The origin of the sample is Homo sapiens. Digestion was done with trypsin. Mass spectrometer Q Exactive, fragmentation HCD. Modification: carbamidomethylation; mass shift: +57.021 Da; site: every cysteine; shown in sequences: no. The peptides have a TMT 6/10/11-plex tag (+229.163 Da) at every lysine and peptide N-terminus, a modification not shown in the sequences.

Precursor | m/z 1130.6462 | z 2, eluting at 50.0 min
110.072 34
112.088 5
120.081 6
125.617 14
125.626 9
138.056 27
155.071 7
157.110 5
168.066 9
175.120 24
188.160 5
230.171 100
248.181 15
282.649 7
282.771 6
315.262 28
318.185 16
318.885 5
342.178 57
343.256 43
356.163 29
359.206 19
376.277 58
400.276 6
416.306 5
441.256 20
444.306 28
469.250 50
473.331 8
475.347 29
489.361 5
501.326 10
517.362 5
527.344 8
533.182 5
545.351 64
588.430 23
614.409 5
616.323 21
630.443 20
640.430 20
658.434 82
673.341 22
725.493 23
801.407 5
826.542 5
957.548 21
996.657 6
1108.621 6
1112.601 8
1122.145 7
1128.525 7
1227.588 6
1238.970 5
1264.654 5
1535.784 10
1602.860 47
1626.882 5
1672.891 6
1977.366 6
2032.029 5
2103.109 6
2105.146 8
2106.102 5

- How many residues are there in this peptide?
  It has 16 residues.

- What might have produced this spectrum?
  LTTLPSDFCGLTHLVK
Estimated probability: 99%
Other contenders: n/a

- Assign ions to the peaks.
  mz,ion
110.07,imm. H
120.08,imm. F
230.17,whole tag
315.26,a1
343.26,b1
376.28,y1
416.31,a2
444.31,b2
475.35,y2
517.36,a3
527.34,b3-H2O
545.35,b3
588.43,y3
630.44,a4
640.43,b4-H2O
658.43,b4
725.49,y4
826.54,y5
957.55,b7
996.66,y7
1122.15,prec-NH3²⁺
1264.65,b9
1535.78,b12
1602.86,y12
1672.89,b13

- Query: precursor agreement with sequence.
  From the calculated m/z, 1130.6424, an error of +3.4 ppm follows.

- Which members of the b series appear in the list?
  b1, b2, b3, b4, b7, b9, b12 and b13.